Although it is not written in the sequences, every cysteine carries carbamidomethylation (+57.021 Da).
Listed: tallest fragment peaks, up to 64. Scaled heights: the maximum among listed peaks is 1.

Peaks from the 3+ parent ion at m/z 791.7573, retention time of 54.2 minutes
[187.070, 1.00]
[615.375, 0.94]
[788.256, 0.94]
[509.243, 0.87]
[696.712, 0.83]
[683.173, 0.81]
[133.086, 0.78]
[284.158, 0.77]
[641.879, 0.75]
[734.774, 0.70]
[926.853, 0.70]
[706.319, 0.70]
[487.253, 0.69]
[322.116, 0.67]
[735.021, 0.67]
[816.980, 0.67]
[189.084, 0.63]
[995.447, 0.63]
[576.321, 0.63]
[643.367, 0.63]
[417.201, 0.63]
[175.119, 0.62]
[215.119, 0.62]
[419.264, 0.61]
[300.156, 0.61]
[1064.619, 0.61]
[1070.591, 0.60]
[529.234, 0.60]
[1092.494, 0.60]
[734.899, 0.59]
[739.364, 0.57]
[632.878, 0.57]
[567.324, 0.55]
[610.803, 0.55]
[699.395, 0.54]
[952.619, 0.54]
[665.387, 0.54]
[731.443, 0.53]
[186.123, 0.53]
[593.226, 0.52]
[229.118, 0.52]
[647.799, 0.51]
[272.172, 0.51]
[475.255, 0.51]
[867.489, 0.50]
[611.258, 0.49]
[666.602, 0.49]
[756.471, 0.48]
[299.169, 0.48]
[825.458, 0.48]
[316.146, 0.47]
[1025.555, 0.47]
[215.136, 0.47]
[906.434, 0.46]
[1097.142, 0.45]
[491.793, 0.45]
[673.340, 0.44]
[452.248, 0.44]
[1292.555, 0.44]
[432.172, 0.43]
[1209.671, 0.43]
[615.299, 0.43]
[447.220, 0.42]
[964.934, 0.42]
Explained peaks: 175.119 -> y1; 487.253 -> b4; 593.226 -> y4; 706.319 -> y5; 867.489 -> b8; 906.434 -> y7; 1092.494 -> y9
Call: FPEIVAPLLTSIDAISLECER, strong
Formula: C106H173N25O34S | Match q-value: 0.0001 | Organism: Homo sapiens

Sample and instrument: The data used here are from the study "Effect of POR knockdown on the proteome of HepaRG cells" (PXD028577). Sample source (organism): Homo sapiens. Sample details: strain: HepaRG; material: differentiated HepaRG cells. Proteolysis was carried out with trypsin. Run on 6550 iFunnel Q-TOF LC/MS.